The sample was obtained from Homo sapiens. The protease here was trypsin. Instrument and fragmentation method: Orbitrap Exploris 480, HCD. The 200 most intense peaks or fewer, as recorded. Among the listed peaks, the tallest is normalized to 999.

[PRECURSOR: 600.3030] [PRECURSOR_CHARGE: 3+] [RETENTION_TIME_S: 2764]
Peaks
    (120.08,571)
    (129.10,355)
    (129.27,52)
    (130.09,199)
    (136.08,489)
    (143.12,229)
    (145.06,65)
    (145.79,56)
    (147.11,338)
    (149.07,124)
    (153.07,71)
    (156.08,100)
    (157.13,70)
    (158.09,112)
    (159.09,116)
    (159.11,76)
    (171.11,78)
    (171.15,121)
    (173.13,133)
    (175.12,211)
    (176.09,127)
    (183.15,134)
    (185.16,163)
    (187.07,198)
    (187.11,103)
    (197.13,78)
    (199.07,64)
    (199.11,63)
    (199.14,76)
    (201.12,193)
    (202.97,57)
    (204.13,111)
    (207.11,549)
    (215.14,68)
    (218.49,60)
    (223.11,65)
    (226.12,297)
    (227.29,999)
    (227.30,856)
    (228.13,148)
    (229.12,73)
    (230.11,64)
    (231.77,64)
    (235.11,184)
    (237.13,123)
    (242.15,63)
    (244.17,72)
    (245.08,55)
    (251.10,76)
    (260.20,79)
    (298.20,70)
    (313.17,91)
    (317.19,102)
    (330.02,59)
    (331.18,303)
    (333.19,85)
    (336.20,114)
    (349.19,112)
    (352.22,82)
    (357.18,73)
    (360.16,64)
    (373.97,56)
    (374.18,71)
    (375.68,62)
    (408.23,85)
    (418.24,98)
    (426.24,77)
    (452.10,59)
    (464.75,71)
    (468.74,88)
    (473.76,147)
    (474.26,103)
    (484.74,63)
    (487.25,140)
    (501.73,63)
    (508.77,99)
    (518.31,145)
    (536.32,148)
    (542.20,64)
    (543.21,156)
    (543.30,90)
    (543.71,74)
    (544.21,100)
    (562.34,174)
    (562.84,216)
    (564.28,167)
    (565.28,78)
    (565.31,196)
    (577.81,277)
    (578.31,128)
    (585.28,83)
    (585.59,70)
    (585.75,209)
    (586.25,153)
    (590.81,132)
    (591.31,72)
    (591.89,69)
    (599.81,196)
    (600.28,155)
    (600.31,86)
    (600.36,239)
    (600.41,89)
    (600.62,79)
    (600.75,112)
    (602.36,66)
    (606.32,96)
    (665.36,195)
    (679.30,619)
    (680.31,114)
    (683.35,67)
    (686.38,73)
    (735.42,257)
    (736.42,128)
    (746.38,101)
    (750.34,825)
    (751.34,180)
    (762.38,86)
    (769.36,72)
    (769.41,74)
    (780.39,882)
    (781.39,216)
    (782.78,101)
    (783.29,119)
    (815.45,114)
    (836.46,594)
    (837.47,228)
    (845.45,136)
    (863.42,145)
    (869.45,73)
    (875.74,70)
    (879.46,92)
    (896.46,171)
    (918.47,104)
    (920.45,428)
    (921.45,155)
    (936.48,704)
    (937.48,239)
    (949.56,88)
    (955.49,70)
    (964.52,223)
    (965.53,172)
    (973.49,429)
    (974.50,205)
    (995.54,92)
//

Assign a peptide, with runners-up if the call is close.
1) HVVSLEDVGLADSQW[Oxidation]K (prob. 90%)

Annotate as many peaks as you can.
129.10 is y1-H2O | 130.09 is y1-NH3 | 147.11 is y1 | 159.09 is imm. W | 237.13 is b2 | 242.15 is internal-GLA | 331.18 is y2-H2O | 333.19 is b6^2+ | 336.20 is b3 | 349.19 is y2 | 357.18 is internal-GLAD | 375.68 is y6^2+ | 468.74 is b9^2+ | 518.31 is b5-H2O | 536.32 is b5 | 564.28 is y4 | 565.28 is y4 iso1 | 600.31 is precursor^3+ | 665.36 is b6 | 679.30 is y5 | 680.31 is y5 iso1 | 750.34 is y6 | 751.34 is y6 iso1 | 762.38 is b7-H2O | 780.39 is b7 | 781.39 is b7 iso1 | 863.42 is y7 | 879.46 is b8 | 918.47 is b9-H2O | 920.45 is y8 | 921.45 is y8 iso1 | 936.48 is b9 | 937.48 is b9 iso1

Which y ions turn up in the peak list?
y1, y2, y4, y5, y6, y7 and y8.

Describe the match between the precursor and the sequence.
Calculated m/z 600.3039 implies an error of -1.4 ppm.

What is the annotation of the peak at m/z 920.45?
m/z 920.45 is y8: the last 8 residues (GLADSQWK), charge 1+.

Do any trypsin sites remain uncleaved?
Zero.